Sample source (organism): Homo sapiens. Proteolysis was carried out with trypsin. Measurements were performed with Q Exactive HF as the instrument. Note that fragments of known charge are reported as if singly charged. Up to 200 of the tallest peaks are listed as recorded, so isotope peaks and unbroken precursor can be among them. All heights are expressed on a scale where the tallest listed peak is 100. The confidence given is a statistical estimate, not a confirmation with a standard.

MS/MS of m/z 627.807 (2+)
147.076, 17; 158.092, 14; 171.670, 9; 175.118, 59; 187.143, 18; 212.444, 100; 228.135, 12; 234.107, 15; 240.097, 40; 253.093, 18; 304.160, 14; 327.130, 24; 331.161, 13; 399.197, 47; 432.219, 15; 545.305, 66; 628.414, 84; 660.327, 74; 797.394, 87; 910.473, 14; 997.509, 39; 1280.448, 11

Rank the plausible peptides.
EQSLHDLQER, probability 0.99

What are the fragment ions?
y1	175.118
y2	304.160
y3	432.219
y4	545.305
y5	660.327
y6	797.394
y6²⁺	399.197
y7	910.473
y8	997.509
y1-NH3	158.092
b2-H2O	240.097
b3-H2O	327.130
internal-HD	253.093

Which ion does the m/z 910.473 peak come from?
The ion y7 gives the peak at m/z 910.473; it corresponds to the last 7 residues (LHDLQER), charge 1+.

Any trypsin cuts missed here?
Zero.

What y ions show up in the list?
y1, y2, y3, y4, y5, y6, y7 and y8.

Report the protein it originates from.
Stromal interaction molecule 1 (STIM1, Q13586), residues 255 to 264.